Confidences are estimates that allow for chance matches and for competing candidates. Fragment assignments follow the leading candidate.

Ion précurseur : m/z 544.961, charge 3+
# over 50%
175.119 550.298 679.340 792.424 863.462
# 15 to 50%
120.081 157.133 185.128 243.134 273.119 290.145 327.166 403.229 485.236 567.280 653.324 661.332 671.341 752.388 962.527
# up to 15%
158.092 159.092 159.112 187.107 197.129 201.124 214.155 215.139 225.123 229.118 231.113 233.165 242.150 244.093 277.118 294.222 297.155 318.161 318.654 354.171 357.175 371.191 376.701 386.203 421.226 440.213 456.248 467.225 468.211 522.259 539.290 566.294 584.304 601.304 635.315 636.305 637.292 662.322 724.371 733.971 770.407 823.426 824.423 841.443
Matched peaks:
mz,ion
175.119,y1 +R
290.145,y2 +D
403.229,y3 +L
550.298,y4 +F
679.340,y5 +E
792.424,y6 +L
863.462,y7 +A
962.527,y8 +V
242.150,b2 +QL
371.191,b3 +E
485.236,b4 +N
584.304,b5 +V
671.341,b6 +S
770.407,b7 +V
841.443,b8 +A
158.092,y1-17
273.119,y2-17
386.203,y3-17
661.332,y5-18
225.123,b2-17
467.225,b4-18
468.211,b4-17
566.294,b5-18
567.280,b5-17
653.324,b6-18
752.388,b7-18
823.426,b8-18
824.423,b8-17
214.155,a2
157.133,internal AL-28
159.112,internal VS-28
185.128,internal AL
187.107,internal VS
201.124,internal LD-28
215.139,internal LE-28
229.118,internal LD
243.134,internal LE
244.093,internal EN
277.118,internal EF
357.175,internal LEN
456.248,internal LENV
120.081,Imm-F
Sequence: QLENVSVALEFLDR
Assignment confidence: 0.99
Monoisotopic mass: 1631.8519 Da | Intensity explained: 83% | Observed mass: 1631.861 Da

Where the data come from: Sample species: Homo sapiens. Note that fragmentation was by HCD.